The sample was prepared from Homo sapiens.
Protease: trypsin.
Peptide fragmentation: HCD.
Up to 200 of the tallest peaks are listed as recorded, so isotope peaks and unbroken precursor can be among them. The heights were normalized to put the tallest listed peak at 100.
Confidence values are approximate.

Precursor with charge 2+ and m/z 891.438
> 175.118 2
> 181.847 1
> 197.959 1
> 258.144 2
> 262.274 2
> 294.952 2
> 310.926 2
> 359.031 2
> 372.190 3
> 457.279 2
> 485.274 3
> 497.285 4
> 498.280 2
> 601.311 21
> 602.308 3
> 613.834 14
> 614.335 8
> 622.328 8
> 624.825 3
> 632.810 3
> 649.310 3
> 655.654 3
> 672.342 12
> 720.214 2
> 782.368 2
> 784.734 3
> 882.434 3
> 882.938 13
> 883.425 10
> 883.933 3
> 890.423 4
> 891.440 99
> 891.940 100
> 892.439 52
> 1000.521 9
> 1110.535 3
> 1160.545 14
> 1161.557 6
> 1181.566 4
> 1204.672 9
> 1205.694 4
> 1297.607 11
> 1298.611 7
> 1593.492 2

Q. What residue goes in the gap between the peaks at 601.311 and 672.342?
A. The difference is 71.031, which corresponds to alanine (A), residue mass 71.037.

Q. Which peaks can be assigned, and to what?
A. 175.118 y1 | 601.311 y6 | 672.342 y7 | 1000.521 y10 | 1160.545 y11 | 1297.607 y12 | 649.310 y12^2+ | 258.144 b2 | 372.190 b3 | 485.274 b4 | 622.328 b5 | 782.368 b6 | 1110.535 b9 | 1181.566 b10 | 457.279 a4 | 882.434 prec-H2O^2+ | 882.938 prec-NH3^2+ | 891.440 prec^2+ | 602.308 y6 13C | 891.940 prec^2+ 13C | 892.439 prec^2+ 13C2 | 1161.557 y11 13C | 1298.611 y12 13C

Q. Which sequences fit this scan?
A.
1. (+42.01)-KSNIHC(+57.02)NTIAPNAGSR (secure, 99%)

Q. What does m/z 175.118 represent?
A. The identity of the m/z 175.118 peak is y1: the last residue (R), charge 1+.

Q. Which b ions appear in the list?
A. b2, b3, b4, b5, b6, b9 and b10.

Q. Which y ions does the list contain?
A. y1, y6, y7, y10, y11 and y12.